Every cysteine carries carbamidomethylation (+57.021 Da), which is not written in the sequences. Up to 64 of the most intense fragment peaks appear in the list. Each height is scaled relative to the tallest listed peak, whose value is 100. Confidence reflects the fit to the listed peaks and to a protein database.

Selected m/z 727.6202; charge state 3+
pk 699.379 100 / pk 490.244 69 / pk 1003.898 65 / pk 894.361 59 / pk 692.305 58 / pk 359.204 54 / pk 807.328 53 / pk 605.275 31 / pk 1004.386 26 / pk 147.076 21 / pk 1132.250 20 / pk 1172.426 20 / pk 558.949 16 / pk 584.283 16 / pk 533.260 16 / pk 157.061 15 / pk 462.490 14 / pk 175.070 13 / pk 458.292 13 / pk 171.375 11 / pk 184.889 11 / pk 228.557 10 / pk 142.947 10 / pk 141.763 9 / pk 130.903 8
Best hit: SSGSSDAHMDASGPSDSDMPSR
Certainty: highly likely, 90%
Calculated monoisotopic mass: 2179.8382 Da; Precursor mass error: +0.2 ppm; Stretches of unproven order: G3-P14, P20-R22
Peak annotations: 147.076 is a2; 157.061 is b2-H2O; 175.070 is b2; 359.204 is y3; 490.244 is y4; 605.275 is y5; 692.305 is y6; 807.328 is y7; 894.361 is y8; 1003.898 is y20^2; 1172.426 is b13-H2O

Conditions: The sample comes from Homo sapiens. Fragmentation by HCD.